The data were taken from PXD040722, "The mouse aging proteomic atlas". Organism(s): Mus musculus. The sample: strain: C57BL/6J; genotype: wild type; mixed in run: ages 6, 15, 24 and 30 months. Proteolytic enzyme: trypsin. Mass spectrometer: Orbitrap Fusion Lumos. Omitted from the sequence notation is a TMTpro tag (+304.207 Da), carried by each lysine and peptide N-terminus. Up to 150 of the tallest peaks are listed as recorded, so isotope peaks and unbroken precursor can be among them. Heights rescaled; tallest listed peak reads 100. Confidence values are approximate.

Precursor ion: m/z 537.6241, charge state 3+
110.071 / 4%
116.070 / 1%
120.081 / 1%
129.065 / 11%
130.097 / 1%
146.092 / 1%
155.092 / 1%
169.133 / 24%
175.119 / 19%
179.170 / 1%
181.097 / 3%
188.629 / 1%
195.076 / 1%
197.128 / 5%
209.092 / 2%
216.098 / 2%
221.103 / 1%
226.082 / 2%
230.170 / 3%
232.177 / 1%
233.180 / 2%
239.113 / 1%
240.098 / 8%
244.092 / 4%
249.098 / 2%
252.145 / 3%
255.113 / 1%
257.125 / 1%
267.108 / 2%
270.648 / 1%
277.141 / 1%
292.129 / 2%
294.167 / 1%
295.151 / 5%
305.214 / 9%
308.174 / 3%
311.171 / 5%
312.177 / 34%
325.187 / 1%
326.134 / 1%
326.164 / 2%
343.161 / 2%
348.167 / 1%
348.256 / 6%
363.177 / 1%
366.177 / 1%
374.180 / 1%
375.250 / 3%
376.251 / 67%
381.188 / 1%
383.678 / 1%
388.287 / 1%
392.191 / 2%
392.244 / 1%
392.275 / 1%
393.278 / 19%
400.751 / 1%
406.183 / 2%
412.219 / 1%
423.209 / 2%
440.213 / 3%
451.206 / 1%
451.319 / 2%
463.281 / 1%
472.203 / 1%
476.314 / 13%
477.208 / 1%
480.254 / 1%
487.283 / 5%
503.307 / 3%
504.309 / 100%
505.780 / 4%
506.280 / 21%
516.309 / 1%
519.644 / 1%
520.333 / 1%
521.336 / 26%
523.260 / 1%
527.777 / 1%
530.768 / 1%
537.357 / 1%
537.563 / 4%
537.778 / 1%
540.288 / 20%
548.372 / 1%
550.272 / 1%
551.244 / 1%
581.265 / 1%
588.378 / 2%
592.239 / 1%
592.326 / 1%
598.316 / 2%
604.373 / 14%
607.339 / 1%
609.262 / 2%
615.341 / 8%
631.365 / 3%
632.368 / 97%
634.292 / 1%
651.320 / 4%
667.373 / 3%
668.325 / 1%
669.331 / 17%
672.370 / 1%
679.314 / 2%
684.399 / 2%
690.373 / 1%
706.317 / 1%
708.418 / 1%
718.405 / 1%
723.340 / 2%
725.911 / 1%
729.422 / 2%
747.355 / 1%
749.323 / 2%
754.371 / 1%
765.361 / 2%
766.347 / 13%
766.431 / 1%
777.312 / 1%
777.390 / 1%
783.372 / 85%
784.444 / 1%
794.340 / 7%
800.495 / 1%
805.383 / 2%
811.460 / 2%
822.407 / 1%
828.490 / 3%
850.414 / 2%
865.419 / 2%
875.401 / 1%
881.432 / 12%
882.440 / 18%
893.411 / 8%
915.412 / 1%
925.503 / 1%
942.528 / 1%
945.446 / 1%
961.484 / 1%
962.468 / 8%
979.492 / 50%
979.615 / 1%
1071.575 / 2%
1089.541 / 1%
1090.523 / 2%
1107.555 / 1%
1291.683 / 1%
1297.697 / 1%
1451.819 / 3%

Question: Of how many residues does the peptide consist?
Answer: Its length is 11 residues.

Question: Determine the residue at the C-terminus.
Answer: R, that is, arginine.

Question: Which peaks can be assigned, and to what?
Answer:
y1+ +R	175.119
y2+ +H	312.177
y4+ +VE	540.288
y4++	270.648
y5+ +E	669.331
y6+ +N	783.372
y6++	392.191
y7+ +V	882.440
y8+ +P	979.492
y9+ +Q	1107.555
b1+ +A	376.251
b2+ +Q	504.309
b3+ +Q	632.368
b4+ +P	729.422
b5+ +V	828.490
b6+ +N	942.528
b7+ +E	1071.575
y2-H2O+	294.167
y2-NH3+	295.151
y3-H2O+	423.209
y4-NH3+	523.260
y5-H2O+	651.320
y5-H2O++	326.164
y6-H2O+	765.361
y6-NH3+	766.347
y6-NH3++	383.678
y7-NH3+	865.419
y8-H2O+	961.484
y8-NH3+	962.468
y9-H2O+	1089.541
y9-NH3+	1090.523
b2-NH3+	487.283
b3-NH3+	615.341
b5-NH3+	811.460
b6-NH3+	925.503
a1+	348.256
a2+	476.314
a3+	604.373
a5+	800.495
internal PV-CO	169.133
internal PV	197.128
internal NE-CO	216.098
internal NE-H2O	226.082
internal EH-CO	239.113
internal NE	244.092
internal EH-H2O	249.098
internal QQ	257.125
internal EH	267.108
internal PVN	311.171
internal QPV	325.187
internal VNE	343.161
internal VEH-H2O	348.167
internal VEH	366.177
internal PVNE	440.213
internal NEVE	472.203
internal PVNEVE	668.325
imm. H	110.071
intact tag	305.214

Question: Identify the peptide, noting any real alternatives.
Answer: AQQPVNEVEHR (high)

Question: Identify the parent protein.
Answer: NADH dehydrogenase [ubiquinone] iron-sulfur protein 6, mitochondrial (Ndufs6, P52503), residues 65 to 75.